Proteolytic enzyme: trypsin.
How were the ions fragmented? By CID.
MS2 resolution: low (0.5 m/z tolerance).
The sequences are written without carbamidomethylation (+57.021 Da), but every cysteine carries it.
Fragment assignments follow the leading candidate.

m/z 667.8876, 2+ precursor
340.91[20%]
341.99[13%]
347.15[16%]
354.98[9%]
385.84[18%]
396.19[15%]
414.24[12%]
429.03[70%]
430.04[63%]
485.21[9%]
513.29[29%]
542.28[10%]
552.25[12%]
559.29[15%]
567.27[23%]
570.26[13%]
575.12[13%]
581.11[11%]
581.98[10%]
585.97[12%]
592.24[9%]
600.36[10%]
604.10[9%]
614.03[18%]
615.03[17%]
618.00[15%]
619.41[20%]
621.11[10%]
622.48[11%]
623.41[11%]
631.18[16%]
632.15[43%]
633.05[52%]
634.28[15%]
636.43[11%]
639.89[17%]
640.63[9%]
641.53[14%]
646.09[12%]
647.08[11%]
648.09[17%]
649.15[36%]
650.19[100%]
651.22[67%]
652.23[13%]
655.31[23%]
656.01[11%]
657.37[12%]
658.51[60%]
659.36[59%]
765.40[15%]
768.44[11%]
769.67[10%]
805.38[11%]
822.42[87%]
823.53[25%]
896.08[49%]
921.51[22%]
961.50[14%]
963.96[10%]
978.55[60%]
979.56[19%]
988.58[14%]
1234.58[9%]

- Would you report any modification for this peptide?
  Nope.

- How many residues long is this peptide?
  14 residues in total.

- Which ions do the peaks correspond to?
  347.15: y3 +SIK, 567.27: y5 +YG, 765.40: y7 +VV, 822.42: y8 +G, 921.51: y9 +V, 978.55: y10 +G, 414.24: b5, 513.29: b6 +V, 570.26: b7 +G, 768.44: b9 +VV, 988.58: b11 +YG, 805.38: y8-17, 961.50: y10-17, 396.19: b5-18, 552.25: b7-18, 485.21: a6, 542.28: a7, 658.51: parent-18(2+), 823.53: y8 13C, 979.56: y10 13C

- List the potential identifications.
  1. VSAVGVGVVYGSIK - 99%

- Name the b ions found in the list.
  b5, b6, b7, b9 and b11.

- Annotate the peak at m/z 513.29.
  The peak at m/z 513.29 is the ion b6, which here means the first 6 residues (VSAVGV), charge 1+.